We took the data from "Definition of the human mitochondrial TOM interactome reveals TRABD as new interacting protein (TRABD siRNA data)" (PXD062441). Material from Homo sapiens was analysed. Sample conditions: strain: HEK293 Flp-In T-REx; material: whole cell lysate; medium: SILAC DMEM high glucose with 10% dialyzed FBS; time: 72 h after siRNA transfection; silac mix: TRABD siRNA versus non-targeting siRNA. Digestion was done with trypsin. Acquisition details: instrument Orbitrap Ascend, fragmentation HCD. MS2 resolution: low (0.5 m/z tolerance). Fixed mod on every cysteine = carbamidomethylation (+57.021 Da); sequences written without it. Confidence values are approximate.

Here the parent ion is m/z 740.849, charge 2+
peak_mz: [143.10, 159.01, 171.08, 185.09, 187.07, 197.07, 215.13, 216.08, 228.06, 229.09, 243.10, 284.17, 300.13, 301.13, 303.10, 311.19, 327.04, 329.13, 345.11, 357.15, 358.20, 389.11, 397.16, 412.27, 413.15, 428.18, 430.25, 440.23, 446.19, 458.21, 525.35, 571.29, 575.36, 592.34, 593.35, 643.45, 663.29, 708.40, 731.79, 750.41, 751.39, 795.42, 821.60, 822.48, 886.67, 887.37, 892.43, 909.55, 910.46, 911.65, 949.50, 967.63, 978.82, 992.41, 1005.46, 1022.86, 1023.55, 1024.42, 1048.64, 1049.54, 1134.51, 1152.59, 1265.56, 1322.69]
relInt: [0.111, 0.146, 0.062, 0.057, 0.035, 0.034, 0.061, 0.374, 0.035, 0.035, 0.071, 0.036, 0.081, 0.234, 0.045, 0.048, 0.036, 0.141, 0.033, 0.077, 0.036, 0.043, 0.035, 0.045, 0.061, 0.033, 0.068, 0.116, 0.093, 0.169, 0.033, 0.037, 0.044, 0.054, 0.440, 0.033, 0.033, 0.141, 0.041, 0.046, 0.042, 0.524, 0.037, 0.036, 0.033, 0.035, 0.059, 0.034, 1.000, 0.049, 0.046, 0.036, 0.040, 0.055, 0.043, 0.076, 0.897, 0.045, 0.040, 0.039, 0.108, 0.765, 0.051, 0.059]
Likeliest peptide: TGGLEIDSDFGGFR[Label:13C(6)15N(4)] - 99%
Elemental formula: C58[13C]6H95N13[15N]4O23
Calculated monoisotopic mass: 1479.6869 Da
Intensity explained: 77%
Cleavages seen: 10 of 13
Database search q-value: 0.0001
Taxon: Homo sapiens
Peak identities:
mz,ion
185.09,y1
446.19,y4
593.35,y5
708.40,y6
795.42,y7
910.46,y8
1023.55,y9
1152.59,y10
1265.56,y11
1322.69,y12
159.01,b2
216.08,b3
329.13,b4
458.21,b5
571.29,b6
428.18,y4-H2O
575.36,y5-H2O
892.43,y8-H2O
1005.46,y9-H2O
1134.51,y10-H2O
311.19,b4-H2O
440.23,b5-H2O
301.13,a4
430.25,a5
911.65,y8 iso1
1024.42,y9 iso1